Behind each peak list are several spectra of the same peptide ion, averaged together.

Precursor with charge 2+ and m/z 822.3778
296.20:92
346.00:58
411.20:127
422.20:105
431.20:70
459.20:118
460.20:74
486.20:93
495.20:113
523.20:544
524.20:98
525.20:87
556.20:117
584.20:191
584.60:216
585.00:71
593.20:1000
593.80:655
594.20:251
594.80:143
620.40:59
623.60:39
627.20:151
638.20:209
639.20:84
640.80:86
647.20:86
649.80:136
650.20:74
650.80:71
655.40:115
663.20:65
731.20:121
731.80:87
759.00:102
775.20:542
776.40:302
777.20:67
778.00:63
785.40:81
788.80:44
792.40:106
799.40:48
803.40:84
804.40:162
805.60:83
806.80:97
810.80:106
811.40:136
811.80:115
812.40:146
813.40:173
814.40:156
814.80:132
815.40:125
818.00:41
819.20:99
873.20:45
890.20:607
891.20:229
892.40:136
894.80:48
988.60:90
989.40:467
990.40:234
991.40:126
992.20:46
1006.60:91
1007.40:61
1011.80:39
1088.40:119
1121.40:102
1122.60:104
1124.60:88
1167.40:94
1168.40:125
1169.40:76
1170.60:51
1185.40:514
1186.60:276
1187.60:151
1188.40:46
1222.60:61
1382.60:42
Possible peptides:
* Q(pyro)AYLPVVDHDTC(cam)SR | 99%
Chemical formula: C70H106N20O24S
Explained intensity: 52%
Residues the ladder does not order: Q1-Y3, S13-R14
Peak labels: 346.00 (b(3)); 422.20 (y(3)); 431.20 (a(4)); 459.20 (b(4)); 523.20 (y(4)); 524.20 (y(4) 13C); 556.20 (b(5)); 593.20 (y(10) 2+); 627.20 (a(6)); 638.20 (y(5) or b(6)-NH3); 649.80 (y(11) 2+); 655.40 (b(6)); 775.20 (y(6)); 813.40 (parent-H2O 2+); 873.20 (y(7)-NH3); 890.20 (y(7)); 891.20 (y(7) 13C); 989.40 (y(8)); 990.40 (y(8) 13C); 1006.60 (b(9)); 1007.40 (b(9) 13C); 1088.40 (y(9)); 1121.40 (b(10)); 1167.40 (y(10)-H2O); 1168.40 (y(10)-NH3); 1169.40 (y(10)-NH3 13C); 1185.40 (y(10)); 1186.60 (y(10) 13C); 1222.60 (b(11)); 1382.60 (b(12))

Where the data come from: Origin (species): Danio rerio. The method of fragmentation was CID. MS2 resolution: low (0.5 m/z tolerance).